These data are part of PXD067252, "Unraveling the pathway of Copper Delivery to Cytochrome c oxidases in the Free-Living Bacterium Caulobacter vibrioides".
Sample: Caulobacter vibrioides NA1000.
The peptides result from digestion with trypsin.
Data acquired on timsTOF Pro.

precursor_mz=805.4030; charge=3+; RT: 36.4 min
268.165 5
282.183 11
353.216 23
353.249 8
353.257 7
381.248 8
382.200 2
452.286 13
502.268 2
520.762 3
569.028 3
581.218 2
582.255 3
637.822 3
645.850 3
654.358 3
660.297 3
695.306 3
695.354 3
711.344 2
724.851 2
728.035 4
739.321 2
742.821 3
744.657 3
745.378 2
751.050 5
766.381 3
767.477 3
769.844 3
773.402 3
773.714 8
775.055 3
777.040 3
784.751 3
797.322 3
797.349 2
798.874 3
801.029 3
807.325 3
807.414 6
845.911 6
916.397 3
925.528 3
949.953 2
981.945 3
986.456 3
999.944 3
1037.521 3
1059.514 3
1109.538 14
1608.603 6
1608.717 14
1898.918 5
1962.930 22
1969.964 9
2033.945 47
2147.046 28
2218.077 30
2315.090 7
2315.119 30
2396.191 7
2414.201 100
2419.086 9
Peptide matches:
1. VPAIASNAELAQELEDM(+15.99)RGEVR (0.90)
PTMs: oxidation on M17
Precursor mass error: -1.5 ppm
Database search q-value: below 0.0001
Source protein: histidine kinase (CCNA_01846, A0A0H3C988)
Protein positions: 257-278
Neutral mass: 2413.187 Da
Interpreted peaks: 2414.201 prec, 2033.945 y18, 2218.077 y20, 2315.119 y21, 2147.046 y19, 353.216 internal PAIA, 1962.930 y17, 1109.538 y20²⁺, 452.286 b5, 282.183 internal PAI, 1969.964 y18-CH4SO, 381.248 b4, 353.257 a4, 845.911 y14²⁺, 1898.918 y17-CH4SO, 268.165 b3, 981.945 y17²⁺, 724.851 y12²⁺, 382.200 y6²⁺, 745.378 y6-H2O